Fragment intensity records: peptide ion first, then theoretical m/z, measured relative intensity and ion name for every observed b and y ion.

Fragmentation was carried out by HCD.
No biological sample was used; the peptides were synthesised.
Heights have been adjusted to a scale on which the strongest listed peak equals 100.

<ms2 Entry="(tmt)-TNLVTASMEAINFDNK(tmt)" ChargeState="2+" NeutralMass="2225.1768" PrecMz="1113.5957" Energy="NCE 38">
<mz_values>490.32 558.34 445.26 657.41 758.46 866.46 376.28 331.22 829.50 916.53 605.35 1176.61 1247.65 752.41 1050.58 979.54 1397.69 1179.62 1569.78 1360.73 1047.57 1468.73 1310.66 1474.78 1668.85 1736.87</mz_values>
<intensity_values>100.0 87.0 71.0 68.0 38.0 33.0 28.0 27.0 23.0 21.0 20.0 20.0 20.0 19.0 13.0 12.0 10.0 8.0 8.0 7.0 6.0 6.0 4.0 3.0 3.0 2.0</intensity_values>
<annotation>"y2+" "b3+" "b2+" "b4+" "b5+" "y5+" "y1+" "b1+" "b6+" "b7+" "y3+" "b9+" "b10+" "y4+" "y7+" "y6+" "y10+" "y8+" "y12+" "b11+" "b8+" "y11+" "y9+" "b12+" "y13+" "b14+"</annotation>
</ms2>

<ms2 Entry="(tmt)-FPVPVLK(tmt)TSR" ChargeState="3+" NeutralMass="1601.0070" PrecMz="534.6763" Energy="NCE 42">
<mz_values>377.24 515.33 613.40 573.36 175.12 1029.66 474.29 564.87 262.15 363.20 620.42 833.54 1225.78 417.27 714.45 720.46 769.48 932.61 1128.73 360.73 466.81 670.94 882.57</mz_values>
<intensity_values>100.0 80.0 47.0 42.0 32.0 31.0 10.0 7.0 6.0 6.0 5.0 5.0 5.0 4.0 4.0 4.0 4.0 3.0 3.0 2.0 2.0 2.0 1.0</intensity_values>
<annotation>"b1+" "y7++" "y9++" "b3+" "y1+" "y7+" "b2+" "y8++" "y2+" "y3+" "b7++" "y5+" "y9+" "y5++" "b9++" "y4+" "b5+" "y6+" "y8+" "y4++" "y6++" "b8++" "b6+"</annotation>
</ms2>

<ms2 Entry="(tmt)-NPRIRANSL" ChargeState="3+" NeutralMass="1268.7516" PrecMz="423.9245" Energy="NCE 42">
<mz_values>344.21 299.19 132.10 469.30 560.32 219.13 673.40 355.73 463.78 441.27 433.78 526.32 710.45 597.37</mz_values>
<intensity_values>100.0 53.0 33.0 22.0 18.0 15.0 12.0 10.0 10.0 7.0 5.0 5.0 4.0 2.0</intensity_values>
<annotation>"b1+" "b3++" "y1+" "b6++" "y5+" "y2+" "y6+" "b4++" "y8++" "b2+" "b5++" "b7++" "b4+" "b3+"</annotation>
</ms2>

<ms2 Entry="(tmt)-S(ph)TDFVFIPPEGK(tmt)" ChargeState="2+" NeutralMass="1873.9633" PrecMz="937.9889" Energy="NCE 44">
<mz_values>756.45 659.39 433.30 376.28 613.24 562.34 397.17 760.31 859.38 869.53 1006.45</mz_values>
<intensity_values>100.0 66.0 50.0 23.0 15.0 14.0 8.0 8.0 7.0 3.0 3.0</intensity_values>
<annotation>"y5+" "y4+" "y2+" "y1+" "b3+" "y3+" "b1+" "b4+" "b5+" "y6+" "b6+"</annotation>
</ms2>

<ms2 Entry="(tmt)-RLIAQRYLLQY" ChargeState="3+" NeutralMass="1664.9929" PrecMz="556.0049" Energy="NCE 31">
<mz_values>678.94 742.97 182.08 622.40</mz_values>
<intensity_values>100.0 100.0 40.0 40.0</intensity_values>
<annotation>"b9++" "b10++" "y1+" "b8++"</annotation>
</ms2>

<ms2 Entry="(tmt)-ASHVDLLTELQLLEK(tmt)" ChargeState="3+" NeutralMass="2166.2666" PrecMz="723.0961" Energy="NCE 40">
<mz_values>370.20 426.74 525.30 376.28 505.32 618.40 739.39 731.49 263.15 852.48 483.28 312.69 388.24 624.37 859.55 965.56 533.81 598.33 301.21 972.63 1195.65 1066.61 1101.67</mz_values>
<intensity_values>100.0 34.0 32.0 23.0 21.0 21.0 20.0 12.0 11.0 8.0 7.0 5.0 5.0 5.0 4.0 4.0 3.0 3.0 2.0 2.0 2.0 1.0 1.0</intensity_values>
<annotation>"b5++" "b6++" "b3+" "y1+" "y2+" "y3+" "b5+" "y4+" "b3++" "b6+" "b7++" "b4++" "b2+" "b4+" "y5+" "b7+" "b8++" "b9++" "b1+" "y6+" "b9+" "b8+" "y7+"</annotation>
</ms2>

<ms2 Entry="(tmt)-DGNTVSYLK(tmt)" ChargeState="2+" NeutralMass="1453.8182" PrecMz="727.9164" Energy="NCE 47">
<mz_values>345.20 516.26 376.28 617.31 402.22 489.36 716.38 803.41 739.46 652.42 966.47 838.52 1079.56</mz_values>
<intensity_values>100.0 99.0 90.0 86.0 42.0 35.0 35.0 33.0 19.0 12.0 5.0 3.0 2.0</intensity_values>
<annotation>"b1+" "b3+" "y1+" "b4+" "b2+" "y2+" "b5+" "b6+" "y4+" "y3+" "b7+" "y5+" "b8+"</annotation>
</ms2>

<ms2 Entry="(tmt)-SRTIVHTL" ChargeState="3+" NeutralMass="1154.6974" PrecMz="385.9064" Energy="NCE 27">
<mz_values>462.28 393.76 342.21 233.15 132.10 786.50 512.81 237.16 344.22 287.68 370.21 469.28</mz_values>
<intensity_values>100.0 42.0 38.0 25.0 11.0 10.0 8.0 3.0 3.0 2.0 1.0 1.0</intensity_values>
<annotation>"b6++" "b5++" "y6++" "y2+" "y1+" "b5+" "b7++" "b2++" "b4++" "b3++" "y3+" "y4+"</annotation>
</ms2>

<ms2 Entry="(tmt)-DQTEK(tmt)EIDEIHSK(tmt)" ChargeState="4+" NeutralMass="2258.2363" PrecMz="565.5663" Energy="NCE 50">
<mz_values>463.31 345.20 376.28 709.38 595.33 473.26 530.81 600.37 703.35 300.69 574.30 651.87 596.34 773.90 1189.65</mz_values>
<intensity_values>100.0 37.0 33.0 25.0 21.0 17.0 16.0 15.0 15.0 13.0 12.0 4.0 2.0 2.0 1.0</intensity_values>
<annotation>"y2+" "b1+" "y1+" "b8++" "b6++" "b2+" "b5++" "y3+" "b4+" "y3++" "b3+" "b7++" "y11+++" "b9++" "b6+"</annotation>
</ms2>

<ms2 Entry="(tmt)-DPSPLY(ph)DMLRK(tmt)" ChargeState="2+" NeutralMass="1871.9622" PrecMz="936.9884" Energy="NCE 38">
<mz_values>345.20 764.89 376.28 776.50 529.28 672.85 1528.78 1097.48 442.25 532.38 645.46 739.42 749.35 891.53 1344.69</mz_values>
<intensity_values>100.0 39.0 24.0 23.0 12.0 11.0 9.0 6.0 4.0 3.0 3.0 3.0 3.0 3.0 3.0</intensity_values>
<annotation>"b1+" "y10++" "y1+" "y4+" "b3+" "y8++" "y10+" "b7+" "b2+" "y2+" "y3+" "b5+" "b10++" "y5+" "y8+"</annotation>
</ms2>

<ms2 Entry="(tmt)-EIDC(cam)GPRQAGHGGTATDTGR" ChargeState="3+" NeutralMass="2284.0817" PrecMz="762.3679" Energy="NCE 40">
<mz_values>333.19 587.32 849.89 175.12 359.21 835.39 976.96 1029.47 804.38 1100.51 657.33 472.30 747.35 963.95 529.27 1055.99 1057.53 778.37 972.45 486.73 549.26 721.35 782.88 833.40 1228.57 725.86 754.37 919.44 232.14 448.22 620.30 769.87 868.92 628.82</mz_values>
<intensity_values>100.0 50.0 36.0 29.0 26.0 24.0 14.0 14.0 13.0 12.0 9.0 8.0 8.0 8.0 7.0 7.0 7.0 6.0 6.0 5.0 5.0 5.0 5.0 5.0 5.0 4.0 4.0 4.0 3.0 3.0 3.0 3.0 3.0 2.0</intensity_values>
<annotation>"y3+" "b3+" "y17++" "y1+" "b1+" "y9+" "b17++" "y11+" "b5+" "y12+" "b10++" "b2+" "b4+" "y19++" "b7++" "b19++" "b7+" "y8+" "y10+" "y10++" "y5+" "y7+" "b13++" "b14++" "y13+" "b11++" "b12++" "b16++" "y2+" "y4+" "y6+" "y16++" "b15++" "b9++"</annotation>
</ms2>

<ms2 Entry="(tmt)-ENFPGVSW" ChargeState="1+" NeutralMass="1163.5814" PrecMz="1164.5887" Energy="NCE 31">
<mz_values>620.32 473.26 774.40 359.21 873.47 545.27 960.50 717.38 292.13 692.34 205.10</mz_values>
<intensity_values>100.0 92.0 35.0 33.0 27.0 26.0 11.0 7.0 5.0 3.0 2.0</intensity_values>
<annotation>"b3+" "b2+" "b5+" "b1+" "b6+" "y5+" "b7+" "b4+" "y2+" "y6+" "y1+"</annotation>
</ms2>